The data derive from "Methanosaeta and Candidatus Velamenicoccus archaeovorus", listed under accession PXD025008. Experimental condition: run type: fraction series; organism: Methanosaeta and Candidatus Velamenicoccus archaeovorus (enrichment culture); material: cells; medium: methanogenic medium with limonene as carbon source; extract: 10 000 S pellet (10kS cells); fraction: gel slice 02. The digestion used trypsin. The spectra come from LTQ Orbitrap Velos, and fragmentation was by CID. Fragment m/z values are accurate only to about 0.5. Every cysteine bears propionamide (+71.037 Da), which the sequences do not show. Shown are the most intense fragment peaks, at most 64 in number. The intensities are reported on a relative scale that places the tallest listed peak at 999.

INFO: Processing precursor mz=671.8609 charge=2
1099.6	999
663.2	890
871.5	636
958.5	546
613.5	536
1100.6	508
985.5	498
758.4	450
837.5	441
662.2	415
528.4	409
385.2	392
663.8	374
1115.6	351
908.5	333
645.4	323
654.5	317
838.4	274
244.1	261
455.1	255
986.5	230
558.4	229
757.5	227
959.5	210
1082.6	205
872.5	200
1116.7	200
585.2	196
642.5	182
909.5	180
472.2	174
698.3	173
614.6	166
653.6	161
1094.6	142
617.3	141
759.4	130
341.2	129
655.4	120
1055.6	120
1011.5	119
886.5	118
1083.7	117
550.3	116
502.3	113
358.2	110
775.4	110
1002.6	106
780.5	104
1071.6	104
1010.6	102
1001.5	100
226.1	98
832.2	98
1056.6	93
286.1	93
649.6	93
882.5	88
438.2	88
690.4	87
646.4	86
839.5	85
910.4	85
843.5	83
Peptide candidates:
#1 RLDMELINNPK - 0.99
Chemical formula: C57H99N17O18S | Monoisotopic mass: 1341.7075 Da | Error: -0.2 ppm | Share of listed intensity explained: 52% | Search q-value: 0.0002 | Observed mass: 1341.707 Da
Marked peaks:
y2-H2O	226.1
y2	244.1
y3-NH3	341.2
y3	358.2
b3	385.2
y4	472.2
a5	617.3
b5	645.4
b5 iso1	646.4
prec-H2O++	663.2
y6	698.3
b6	758.4
b6 iso1	759.4
a7	843.5
b7	871.5
b7 iso1	872.5
y8	958.5
y8 iso1	959.5
b8	985.5
b8 iso1	986.5
y9-H2O	1055.6
y9-H2O iso1	1056.6
a9	1071.6
b9-NH3	1082.6
b9-NH3 iso1	1083.7
b9	1099.6
b9 iso1	1100.6